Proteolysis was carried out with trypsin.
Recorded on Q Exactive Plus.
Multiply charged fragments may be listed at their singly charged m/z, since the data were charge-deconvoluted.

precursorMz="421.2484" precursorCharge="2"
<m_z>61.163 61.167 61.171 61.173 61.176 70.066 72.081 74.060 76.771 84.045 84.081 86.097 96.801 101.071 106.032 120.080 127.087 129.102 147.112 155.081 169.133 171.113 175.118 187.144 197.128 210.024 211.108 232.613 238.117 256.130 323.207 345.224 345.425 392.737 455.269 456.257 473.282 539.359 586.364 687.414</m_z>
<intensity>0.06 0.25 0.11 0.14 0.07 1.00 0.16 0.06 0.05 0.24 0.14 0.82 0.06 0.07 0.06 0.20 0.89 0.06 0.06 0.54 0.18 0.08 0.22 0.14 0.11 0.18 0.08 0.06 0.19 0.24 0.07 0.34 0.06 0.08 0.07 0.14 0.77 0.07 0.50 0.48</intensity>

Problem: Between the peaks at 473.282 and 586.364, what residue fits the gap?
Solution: The residue matching the gap of 113.082 is leucine or isoleucine (L/I), residue mass 113.084.

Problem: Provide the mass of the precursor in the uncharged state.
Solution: 840.482 Da, where the mass equals 2 times (m/z − 1.00728).

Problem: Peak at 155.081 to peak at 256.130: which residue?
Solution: The gap comes to 101.049. The residue that fits is threonine (T), residue mass 101.048.

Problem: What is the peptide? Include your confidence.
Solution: GPTIQGLR, 99%

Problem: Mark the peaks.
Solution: P immonium 70.066 | T immonium 74.060 | Q-NH3 immonium 84.045 | L/I immonium 86.097 | Q immonium 101.071 | a2 127.087 | b2 155.081 | GL internal 171.113 | y1 175.118 | b3-H2O 238.117 | b3 256.130 | y3 345.224 | y7^2 392.737 | y4-H2O 455.269 | y4-NH3 456.257 | y4 473.282 | y5 586.364 | y6 687.414